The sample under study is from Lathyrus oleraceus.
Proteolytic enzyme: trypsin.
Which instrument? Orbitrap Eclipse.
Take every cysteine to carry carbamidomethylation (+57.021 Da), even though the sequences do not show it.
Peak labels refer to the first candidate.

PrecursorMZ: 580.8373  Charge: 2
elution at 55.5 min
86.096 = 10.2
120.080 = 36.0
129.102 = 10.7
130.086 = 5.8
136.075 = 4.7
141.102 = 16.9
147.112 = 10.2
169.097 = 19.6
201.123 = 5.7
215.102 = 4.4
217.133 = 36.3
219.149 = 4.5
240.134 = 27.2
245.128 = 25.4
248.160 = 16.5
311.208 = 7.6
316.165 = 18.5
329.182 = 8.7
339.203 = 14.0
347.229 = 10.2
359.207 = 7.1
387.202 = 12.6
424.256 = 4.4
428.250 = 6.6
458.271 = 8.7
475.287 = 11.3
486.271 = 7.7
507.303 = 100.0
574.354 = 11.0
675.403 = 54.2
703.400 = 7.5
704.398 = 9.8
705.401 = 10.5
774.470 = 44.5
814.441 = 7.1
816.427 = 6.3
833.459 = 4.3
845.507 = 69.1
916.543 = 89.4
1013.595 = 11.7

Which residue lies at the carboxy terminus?
It is lysine (K).

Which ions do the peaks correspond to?
120.080 F immonium | 129.102 y1-H2O+ | 130.086 y1-NH3+ | 141.102 internal PA-CO | 147.112 y1+ | 169.097 internal PA | 201.123 internal VT | 217.133 a2+ | 240.134 internal PAA | 245.128 b2+ | 248.160 y2+ | 316.165 b3+ | 329.182 internal TVQ | 339.203 internal PAAV | 347.229 y3+ | 359.207 a4+ | 387.202 b4+ | 428.250 internal VTVQ | 475.287 y4+ | 486.271 b5+ | 507.303 y10++ | 574.354 y5+ | 675.403 y6+ | 774.470 y7+ | 814.441 b8+ | 845.507 y8+ | 916.543 y9+ | 1013.595 y10+

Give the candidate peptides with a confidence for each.
FPAAVTVQVTK
Assignment confidence: 0.99

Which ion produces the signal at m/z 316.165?
m/z 316.165 is assigned as b3+, that is, the first 3 residues (FPA), charge 1+.

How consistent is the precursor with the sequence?
From the calculated m/z, 580.8373, an error of -0.1 ppm follows.